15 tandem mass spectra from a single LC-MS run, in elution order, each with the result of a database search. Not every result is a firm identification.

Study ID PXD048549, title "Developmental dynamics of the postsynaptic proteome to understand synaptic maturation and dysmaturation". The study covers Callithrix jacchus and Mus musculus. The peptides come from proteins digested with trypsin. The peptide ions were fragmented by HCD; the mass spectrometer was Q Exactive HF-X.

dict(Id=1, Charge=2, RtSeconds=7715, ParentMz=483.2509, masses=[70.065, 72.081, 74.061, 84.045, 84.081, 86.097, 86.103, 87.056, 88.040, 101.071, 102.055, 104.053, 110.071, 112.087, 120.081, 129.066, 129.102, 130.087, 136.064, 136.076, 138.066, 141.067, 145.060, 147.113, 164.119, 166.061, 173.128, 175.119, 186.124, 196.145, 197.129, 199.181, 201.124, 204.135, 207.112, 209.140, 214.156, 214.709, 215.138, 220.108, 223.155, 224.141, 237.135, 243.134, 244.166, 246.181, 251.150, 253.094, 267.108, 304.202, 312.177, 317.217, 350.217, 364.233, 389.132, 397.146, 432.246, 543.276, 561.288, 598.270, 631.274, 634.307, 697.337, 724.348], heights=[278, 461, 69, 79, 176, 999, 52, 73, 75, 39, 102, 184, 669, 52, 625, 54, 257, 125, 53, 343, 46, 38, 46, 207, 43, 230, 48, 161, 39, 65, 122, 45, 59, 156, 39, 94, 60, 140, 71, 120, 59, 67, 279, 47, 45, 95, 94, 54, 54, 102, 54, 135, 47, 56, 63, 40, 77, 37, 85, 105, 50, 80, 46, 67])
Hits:
1. QLYEDIGK: 98%
Mods: none | Share of listed intensity explained: 38% | Bond coverage: 6 of 7 | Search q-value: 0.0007 | Cleavage: one end was not made by the enzyme
What each peak is:
immonium E-H2O 84.045
immonium K-NH3 84.081
immonium L/I 86.097
immonium D 88.040
a1 101.071
immonium E 102.055
y1-H2O 129.102
y1-NH3 130.087
immonium Y 136.076
y1 147.113
y2-H2O 186.124
y2 204.135
a2 214.156
b2-H2O 224.141
y3 317.217
y4 432.246
y5-H2O 543.276
y5 561.288
b5-H2O 631.274
y6 724.348

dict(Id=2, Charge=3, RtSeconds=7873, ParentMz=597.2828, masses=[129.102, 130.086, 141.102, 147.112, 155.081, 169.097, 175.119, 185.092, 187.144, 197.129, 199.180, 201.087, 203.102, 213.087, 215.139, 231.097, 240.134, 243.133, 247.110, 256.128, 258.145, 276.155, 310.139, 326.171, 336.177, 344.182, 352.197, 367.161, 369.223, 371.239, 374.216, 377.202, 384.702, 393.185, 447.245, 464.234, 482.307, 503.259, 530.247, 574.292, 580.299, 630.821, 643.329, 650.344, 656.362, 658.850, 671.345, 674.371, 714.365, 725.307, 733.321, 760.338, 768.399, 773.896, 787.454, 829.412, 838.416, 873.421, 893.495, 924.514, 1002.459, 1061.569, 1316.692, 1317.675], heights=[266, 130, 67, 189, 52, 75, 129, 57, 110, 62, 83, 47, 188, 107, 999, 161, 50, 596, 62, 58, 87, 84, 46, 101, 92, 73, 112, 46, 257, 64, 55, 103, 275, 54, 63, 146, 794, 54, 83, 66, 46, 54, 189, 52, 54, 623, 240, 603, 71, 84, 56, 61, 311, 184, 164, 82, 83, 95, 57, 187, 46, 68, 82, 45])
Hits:
1. EPAPPN(deam)GSAAEPPAEAGAR: 90%
Mods: deamidation on N6 | Share of listed intensity explained: 13% | Bond coverage: 6 of 18
What each peak is:
y1 175.119
y7^2 336.177
y4 374.216
y8^2 384.702
y5 503.259
y6 574.292
y7 671.345
b8-H2O 733.321
y8 768.399

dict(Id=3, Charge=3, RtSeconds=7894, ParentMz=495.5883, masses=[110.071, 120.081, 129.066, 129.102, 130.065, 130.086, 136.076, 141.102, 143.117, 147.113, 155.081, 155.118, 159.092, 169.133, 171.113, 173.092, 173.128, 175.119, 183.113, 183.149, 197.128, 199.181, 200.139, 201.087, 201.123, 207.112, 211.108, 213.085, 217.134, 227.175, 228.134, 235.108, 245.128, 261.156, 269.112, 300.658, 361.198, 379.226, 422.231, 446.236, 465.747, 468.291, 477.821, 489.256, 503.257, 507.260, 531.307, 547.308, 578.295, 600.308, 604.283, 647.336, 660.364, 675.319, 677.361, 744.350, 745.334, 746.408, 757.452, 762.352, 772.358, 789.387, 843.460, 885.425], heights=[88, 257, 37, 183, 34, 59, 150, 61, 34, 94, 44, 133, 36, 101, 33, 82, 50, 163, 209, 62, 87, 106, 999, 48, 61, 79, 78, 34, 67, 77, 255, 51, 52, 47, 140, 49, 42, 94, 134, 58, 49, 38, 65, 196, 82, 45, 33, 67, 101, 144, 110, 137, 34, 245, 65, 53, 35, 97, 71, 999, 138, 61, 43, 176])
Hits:
1. PYRPEELPGPSSR: 85%
Mods: none | Share of listed intensity explained: 11% | Bond coverage: 5 of 12 | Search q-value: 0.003
What each peak is:
immonium Y 136.076
y1 175.119
y2-NH3 245.128
y6^2 300.658
y4 446.236
y5 503.257
y6 600.308
b6 772.358

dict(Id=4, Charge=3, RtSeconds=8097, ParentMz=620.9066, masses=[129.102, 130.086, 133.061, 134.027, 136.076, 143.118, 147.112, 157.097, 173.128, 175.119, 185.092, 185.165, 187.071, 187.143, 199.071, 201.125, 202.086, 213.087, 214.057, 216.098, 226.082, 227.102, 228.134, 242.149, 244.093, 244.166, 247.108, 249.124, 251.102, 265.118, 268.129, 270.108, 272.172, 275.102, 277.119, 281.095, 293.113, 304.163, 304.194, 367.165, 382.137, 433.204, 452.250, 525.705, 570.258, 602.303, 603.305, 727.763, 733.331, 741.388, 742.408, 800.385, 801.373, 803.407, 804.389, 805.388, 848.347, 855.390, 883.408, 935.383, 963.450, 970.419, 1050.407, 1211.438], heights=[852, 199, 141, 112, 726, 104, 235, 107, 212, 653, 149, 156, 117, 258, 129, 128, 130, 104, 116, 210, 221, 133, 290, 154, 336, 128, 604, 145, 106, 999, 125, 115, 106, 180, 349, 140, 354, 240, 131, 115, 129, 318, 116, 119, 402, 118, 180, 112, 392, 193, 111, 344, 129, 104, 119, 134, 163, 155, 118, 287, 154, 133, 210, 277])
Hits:
1. EYINEC(cm)DSDYHEER picked at isotope +1: 99%
Mods: carboxymethylation on C6 | Share of listed intensity explained: 49% | Bond coverage: 11 of 13 | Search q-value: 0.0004
What each peak is:
immonium Y 136.076
y1 175.119
int. NE-CO 216.098
int. NE-H2O 226.082
int. IN 228.134
int. NE 244.093
a2 265.118
b2-H2O 275.102
y4-NH3^2 277.119
b2 293.113
y2 304.163
y5^2 367.165
y3 433.204
y8^2 525.705
y4 570.258
y11^2 727.763
y5 733.331
y6 848.347
y7 935.383
y8 1050.407
y9 1211.438

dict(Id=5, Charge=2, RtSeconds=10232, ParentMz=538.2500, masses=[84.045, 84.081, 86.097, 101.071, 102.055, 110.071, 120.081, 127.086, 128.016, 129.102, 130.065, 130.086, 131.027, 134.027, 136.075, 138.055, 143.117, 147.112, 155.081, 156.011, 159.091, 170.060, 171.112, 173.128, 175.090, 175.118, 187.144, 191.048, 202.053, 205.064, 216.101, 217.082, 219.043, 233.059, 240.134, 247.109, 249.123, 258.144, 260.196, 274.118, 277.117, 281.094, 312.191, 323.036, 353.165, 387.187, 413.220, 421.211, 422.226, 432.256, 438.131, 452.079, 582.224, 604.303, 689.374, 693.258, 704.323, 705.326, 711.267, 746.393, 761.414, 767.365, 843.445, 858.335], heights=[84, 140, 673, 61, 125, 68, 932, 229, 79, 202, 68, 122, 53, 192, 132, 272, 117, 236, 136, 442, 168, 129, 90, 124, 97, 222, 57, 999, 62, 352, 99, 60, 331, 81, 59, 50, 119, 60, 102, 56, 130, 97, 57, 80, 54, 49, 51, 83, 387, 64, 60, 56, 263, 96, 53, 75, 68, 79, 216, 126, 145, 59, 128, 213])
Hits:
1. AC(cm)PGSQWLR: 50%
2. AC(cm)PGLTYHR: 5%
Another sequence also explains some of the peaks.
What each peak is, assuming the first:
immonium Q-NH3 84.045
immonium L/I 86.097
immonium Q 101.071
immonium W 159.091
y1 175.118
a2 205.064
b2 233.059
y7-H2O^2 413.220
y7^2 422.226
y5 689.374
y6 746.393
y7 843.445

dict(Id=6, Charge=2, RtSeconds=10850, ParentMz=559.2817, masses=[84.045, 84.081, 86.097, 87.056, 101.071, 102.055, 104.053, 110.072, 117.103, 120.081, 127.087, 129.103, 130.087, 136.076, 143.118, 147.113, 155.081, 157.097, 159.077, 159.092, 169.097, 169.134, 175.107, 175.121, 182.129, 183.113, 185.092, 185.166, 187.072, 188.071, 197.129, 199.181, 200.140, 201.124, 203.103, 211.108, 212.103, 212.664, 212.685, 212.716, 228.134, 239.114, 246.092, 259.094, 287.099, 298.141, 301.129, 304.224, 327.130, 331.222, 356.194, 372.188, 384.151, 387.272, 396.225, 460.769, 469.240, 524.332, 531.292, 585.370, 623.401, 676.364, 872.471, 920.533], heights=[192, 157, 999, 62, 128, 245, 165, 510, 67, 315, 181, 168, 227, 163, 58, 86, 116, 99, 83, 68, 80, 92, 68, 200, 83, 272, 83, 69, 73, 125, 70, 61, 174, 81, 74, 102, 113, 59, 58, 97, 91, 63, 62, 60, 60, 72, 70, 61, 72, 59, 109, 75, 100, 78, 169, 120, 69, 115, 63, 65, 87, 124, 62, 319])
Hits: unassigned

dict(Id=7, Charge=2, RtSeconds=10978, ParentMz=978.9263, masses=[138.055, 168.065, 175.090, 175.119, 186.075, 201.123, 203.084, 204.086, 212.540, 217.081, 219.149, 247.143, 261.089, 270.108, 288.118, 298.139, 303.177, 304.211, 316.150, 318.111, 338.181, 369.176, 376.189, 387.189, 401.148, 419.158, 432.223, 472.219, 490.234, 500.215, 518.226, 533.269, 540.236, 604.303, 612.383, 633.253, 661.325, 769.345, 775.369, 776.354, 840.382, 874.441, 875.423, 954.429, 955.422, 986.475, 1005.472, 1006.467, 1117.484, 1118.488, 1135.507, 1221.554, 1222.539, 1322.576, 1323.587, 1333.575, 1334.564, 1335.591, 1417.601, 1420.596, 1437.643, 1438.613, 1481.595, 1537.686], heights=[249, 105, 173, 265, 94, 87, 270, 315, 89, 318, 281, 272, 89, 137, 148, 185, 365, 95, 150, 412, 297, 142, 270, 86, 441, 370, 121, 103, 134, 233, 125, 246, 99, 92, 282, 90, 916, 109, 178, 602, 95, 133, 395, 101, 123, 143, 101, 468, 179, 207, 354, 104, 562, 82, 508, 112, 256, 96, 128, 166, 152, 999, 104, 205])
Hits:
1. MADTVDTSEMVN(deam)GATEQR picked at isotope +1: 90%
Mods: deamidation on N12 | Share of listed intensity explained: 69% | Bond coverage: 16 of 17
What each peak is:
a2 175.090
y1 175.119
int. TV 201.123
b2 203.084
int. DT 217.081
int. EM 261.089
int. ADT-H2O 270.108
int. ADT 288.118
int. DTV-H2O 298.139
y2 303.177
int. DTV 316.150
b3 318.111
int. ADTV 387.189
b4-H2O 401.148
b4 419.158
y3 432.223
a5 490.234
b5-H2O 500.215
b5 518.226
y4 533.269
y5 604.303
b6 633.253
y6 661.325
y14^2 769.345
y7 776.354
y8 875.423
y9 1006.467
y10-H2O 1117.484
y10-NH3 1118.488
y10 1135.507
y11 1222.539
y12 1323.587
y13-H2O 1420.596
y13 1438.613
y14 1537.686

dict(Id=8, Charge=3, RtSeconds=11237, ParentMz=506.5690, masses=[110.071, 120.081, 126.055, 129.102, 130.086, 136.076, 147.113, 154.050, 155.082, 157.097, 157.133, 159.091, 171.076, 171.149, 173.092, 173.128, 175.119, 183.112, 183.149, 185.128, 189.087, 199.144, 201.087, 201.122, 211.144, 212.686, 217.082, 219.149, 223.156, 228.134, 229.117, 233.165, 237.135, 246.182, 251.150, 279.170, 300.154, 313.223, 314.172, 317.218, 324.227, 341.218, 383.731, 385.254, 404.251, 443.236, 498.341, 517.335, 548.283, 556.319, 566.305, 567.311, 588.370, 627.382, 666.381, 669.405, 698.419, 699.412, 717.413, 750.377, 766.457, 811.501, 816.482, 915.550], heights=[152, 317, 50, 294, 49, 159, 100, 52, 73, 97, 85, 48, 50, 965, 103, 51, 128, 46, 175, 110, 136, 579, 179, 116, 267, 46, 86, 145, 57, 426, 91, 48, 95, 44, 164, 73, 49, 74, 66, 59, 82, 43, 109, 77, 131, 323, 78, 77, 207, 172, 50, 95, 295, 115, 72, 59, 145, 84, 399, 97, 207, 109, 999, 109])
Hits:
1. SEEYADFKPFER: 35%
What each peak is:
immonium F 120.081
immonium Y 136.076
y1 175.119
a2 189.087
b2 217.082
y4 548.283

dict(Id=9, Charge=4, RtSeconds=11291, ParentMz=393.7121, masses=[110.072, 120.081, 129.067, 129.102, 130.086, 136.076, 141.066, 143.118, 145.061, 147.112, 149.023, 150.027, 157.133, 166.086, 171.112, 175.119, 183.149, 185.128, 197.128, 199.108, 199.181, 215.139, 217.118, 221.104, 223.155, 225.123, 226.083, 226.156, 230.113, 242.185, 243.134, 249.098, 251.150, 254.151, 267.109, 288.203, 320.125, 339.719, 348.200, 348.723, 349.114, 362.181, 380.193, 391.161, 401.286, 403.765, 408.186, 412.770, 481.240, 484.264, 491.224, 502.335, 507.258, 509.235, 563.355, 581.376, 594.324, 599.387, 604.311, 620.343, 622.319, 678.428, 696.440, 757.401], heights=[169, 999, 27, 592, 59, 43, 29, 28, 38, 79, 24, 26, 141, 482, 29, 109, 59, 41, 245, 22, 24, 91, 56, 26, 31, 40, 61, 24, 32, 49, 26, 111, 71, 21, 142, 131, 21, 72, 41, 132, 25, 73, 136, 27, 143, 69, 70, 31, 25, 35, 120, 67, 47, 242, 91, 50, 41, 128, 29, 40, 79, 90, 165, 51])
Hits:
1. ALN(deam)GFTPLHIAC(cm)KK: 70%
What each peak is:
immonium H 110.072
immonium F 120.081
y1-H2O 129.102
y1-NH3 130.086
y1 147.112
a2 157.133
b2 185.128
int. N(deam)GF 320.125
int. PLH 348.200
y4 507.258
y5 620.343
y6 757.401

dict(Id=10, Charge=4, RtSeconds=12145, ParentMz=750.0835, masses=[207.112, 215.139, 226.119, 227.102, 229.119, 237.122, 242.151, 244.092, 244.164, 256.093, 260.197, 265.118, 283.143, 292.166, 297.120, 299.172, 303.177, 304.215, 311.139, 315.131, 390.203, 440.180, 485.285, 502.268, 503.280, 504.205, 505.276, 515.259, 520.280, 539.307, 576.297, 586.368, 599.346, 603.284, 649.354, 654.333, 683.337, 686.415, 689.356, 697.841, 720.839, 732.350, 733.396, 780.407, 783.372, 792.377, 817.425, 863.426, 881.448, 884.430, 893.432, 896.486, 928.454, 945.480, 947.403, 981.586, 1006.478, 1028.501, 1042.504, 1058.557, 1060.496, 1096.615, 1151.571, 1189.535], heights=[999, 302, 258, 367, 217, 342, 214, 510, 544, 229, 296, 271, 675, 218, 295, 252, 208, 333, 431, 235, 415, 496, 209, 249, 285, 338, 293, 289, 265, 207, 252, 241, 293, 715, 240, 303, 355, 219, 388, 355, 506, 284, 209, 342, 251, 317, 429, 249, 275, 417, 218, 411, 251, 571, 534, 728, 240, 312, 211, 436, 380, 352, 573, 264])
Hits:
1. YKVEYPVMYSTDPENGHM(ox)FNC(cm)IQR picked at isotope +2: 20%
2. YKVEYPVM(ox)YSTDPENGHMFNC(cm)IQR picked at isotope +2: 10%
The doubt is over which residue is modified.
What each peak is, assuming the first:
b2 292.166
y2 303.177
b4-H2O 502.268
b4 520.280
b5 683.337
b6 780.407

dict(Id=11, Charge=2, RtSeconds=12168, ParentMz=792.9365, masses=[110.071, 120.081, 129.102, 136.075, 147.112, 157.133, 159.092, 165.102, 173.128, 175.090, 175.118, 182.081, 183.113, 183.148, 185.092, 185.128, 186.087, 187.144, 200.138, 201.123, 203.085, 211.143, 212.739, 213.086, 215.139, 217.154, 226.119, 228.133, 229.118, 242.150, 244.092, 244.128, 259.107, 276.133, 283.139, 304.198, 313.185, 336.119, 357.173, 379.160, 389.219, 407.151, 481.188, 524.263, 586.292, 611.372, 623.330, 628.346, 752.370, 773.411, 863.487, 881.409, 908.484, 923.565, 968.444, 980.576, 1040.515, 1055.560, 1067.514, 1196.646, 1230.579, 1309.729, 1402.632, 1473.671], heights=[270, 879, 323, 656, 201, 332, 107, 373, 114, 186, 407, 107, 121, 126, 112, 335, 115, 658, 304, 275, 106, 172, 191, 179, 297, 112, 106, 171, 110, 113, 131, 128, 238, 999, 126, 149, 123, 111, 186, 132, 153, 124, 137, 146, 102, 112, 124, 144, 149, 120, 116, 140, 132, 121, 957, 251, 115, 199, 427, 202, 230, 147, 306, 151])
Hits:
1. FQLSEGPSKPSPLVV: 85%
Mods: none | Share of listed intensity explained: 23% | Bond coverage: 6 of 14 | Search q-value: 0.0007 | Cleavage: one end was not made by the enzyme
What each peak is:
immonium F 120.081
y2 217.154
b2-NH3 259.107
b2 276.133
int. PSK 313.185
b3 389.219
y6 611.372
y9 923.565
y10 980.576
y12 1196.646
y13 1309.729

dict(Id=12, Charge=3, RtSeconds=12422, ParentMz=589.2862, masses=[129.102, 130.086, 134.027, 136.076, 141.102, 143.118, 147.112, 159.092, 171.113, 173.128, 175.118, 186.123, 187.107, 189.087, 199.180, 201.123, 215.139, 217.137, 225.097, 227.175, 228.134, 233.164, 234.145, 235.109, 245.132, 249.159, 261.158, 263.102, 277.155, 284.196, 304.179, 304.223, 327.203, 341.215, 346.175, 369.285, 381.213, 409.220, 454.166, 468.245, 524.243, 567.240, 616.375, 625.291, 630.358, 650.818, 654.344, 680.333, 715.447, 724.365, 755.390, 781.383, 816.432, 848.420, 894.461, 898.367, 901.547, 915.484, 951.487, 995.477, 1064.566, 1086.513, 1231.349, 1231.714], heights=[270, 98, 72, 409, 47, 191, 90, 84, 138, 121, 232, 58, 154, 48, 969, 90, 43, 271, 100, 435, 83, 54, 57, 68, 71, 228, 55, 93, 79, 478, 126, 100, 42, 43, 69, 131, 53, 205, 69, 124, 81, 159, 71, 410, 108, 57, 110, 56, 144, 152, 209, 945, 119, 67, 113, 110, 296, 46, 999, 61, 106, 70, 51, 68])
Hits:
1. SHDNIIC(cm)GITSVSFSK: 90%
Mods: carboxymethylation on C7 | Share of listed intensity explained: 13% | Bond coverage: 10 of 15 | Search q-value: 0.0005 | Cleavage: one end was not made by the enzyme
What each peak is:
y1-H2O 129.102
y1-NH3 130.086
y1 147.112
b2 225.097
y2 234.145
y3 381.213
b4 454.166
y4 468.245
y6 654.344
b6 680.333
y7 755.390
b8 898.367
y10 1086.513

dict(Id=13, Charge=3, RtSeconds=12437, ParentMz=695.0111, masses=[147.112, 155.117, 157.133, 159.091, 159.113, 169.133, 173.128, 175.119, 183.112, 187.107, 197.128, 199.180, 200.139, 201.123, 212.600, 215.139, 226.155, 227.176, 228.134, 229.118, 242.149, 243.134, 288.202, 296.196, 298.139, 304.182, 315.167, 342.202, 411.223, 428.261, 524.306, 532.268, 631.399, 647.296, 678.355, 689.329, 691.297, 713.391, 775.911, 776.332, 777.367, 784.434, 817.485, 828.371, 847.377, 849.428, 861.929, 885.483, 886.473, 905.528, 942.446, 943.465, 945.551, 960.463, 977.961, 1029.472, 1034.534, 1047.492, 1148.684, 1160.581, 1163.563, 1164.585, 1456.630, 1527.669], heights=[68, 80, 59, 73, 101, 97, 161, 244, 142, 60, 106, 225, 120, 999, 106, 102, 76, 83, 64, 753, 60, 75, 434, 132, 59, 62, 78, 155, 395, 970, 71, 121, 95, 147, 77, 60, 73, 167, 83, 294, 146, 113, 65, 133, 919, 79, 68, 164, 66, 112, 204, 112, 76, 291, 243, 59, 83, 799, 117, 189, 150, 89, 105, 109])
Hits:
1. KAC(cm)GDSTLTQITAGLDPVGR + a sodium ion in place of a proton (+21.982 Da) (site open): 40%
What each peak is:
y1 175.119
b2-NH3 183.112
b2 200.139
int. AGL 242.149
y4 428.261
precursor-NH3^3 689.329
y7 713.391
y8 784.434
b16^2 828.371
y17^2 861.929
y9 885.483
y18^2 942.446
y19^2 977.961

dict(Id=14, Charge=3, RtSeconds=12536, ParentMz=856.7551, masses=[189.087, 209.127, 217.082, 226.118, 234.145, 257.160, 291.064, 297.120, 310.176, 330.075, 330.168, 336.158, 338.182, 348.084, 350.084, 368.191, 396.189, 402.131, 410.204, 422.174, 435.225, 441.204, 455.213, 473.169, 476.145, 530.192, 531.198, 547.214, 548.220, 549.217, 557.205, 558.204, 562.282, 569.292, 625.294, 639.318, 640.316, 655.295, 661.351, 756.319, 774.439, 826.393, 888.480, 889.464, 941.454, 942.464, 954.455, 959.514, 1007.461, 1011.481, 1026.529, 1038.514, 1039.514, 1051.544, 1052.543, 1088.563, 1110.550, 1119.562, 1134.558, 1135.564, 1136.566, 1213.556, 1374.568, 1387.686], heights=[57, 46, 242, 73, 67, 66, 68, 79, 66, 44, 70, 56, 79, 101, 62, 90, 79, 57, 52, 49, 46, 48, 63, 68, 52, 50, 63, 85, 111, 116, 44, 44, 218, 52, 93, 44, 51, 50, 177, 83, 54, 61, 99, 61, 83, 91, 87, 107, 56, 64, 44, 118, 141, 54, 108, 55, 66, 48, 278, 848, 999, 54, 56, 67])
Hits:
1. SEIPSPQSQPLEDAEANLVGSEAAK picked at isotope +1: 90%
Mods: none | Share of listed intensity explained: 20% | Bond coverage: 10 of 24 | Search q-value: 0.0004
What each peak is:
a2 189.087
b2 217.082
b3 330.168
y6 562.282
y7 661.351
y8 774.439
b8 826.393
y9 888.480
b9 954.455
y10 959.514
y11 1088.563
y22-H2O^2 1110.550
y22^2 1119.562

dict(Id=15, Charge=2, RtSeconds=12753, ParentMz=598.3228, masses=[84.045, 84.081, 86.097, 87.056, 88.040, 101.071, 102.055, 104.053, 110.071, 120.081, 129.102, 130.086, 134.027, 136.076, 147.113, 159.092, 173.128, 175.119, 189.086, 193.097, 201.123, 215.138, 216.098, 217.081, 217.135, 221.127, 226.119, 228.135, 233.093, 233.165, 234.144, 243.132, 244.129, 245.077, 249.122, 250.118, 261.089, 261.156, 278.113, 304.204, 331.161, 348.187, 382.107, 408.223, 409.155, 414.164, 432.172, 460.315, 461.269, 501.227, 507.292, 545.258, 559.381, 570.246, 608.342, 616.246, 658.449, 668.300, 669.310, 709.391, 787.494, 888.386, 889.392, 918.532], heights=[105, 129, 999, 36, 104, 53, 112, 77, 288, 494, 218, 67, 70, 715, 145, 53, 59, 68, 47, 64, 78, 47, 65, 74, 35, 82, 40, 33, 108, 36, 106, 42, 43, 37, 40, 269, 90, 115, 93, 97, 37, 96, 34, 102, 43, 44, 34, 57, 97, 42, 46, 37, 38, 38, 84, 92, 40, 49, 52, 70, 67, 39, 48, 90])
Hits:
1. NYMEVVSLLK: 90%
Mods: none | Share of listed intensity explained: 52% | Bond coverage: 6 of 9 | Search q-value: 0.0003 | Cleavage: one end was not made by the enzyme
What each peak is:
immonium E-H2O 84.045
immonium K-NH3 84.081
immonium L/I 86.097
a1 87.056
immonium E 102.055
immonium M 104.053
y1-H2O 129.102
y1-NH3 130.086
immonium Y 136.076
y1 147.113
int. SL-CO 173.128
int. SL 201.123
a2 250.118
b2-NH3 261.089
b2 278.113
b3 409.155
y4 460.315
y5 559.381
y6 658.449
y7 787.494
y8 918.532